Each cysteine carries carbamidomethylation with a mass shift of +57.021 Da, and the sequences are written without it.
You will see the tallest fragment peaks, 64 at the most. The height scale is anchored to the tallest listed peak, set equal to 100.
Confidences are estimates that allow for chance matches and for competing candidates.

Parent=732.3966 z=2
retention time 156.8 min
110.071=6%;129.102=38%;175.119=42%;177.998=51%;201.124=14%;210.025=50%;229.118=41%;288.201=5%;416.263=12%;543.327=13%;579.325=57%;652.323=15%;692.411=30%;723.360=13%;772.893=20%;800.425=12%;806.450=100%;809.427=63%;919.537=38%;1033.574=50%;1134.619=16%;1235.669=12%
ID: IDTTNLNLYQLR
Certainty: 65%
Could also be: LDTTNLNLYQLR, probability 30%
I/L variants: identical fragment masses.
Observed mass: 1462.779 Da
Marked peaks (top candidate): 175.119 -> y1, 201.124 -> a2, 229.118 -> b2, 288.201 -> y2, 416.263 -> y3, 579.325 -> y4, 692.411 -> y5, 806.450 -> y6, 919.537 -> y7, 1033.574 -> y8, 1134.619 -> y9, 1235.669 -> y10

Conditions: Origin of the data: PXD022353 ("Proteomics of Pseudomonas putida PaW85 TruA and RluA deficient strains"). Source species: Pseudomonas putida KT2440. The sample: strain: PaW85 (KT2440 isogenic); material: whole cells; genotype: wild type; medium: M9 glucose + casamino acids; time: mid-log phase. The proteins underwent trypsin digestion. Mass spectrometer: LTQ Orbitrap XL.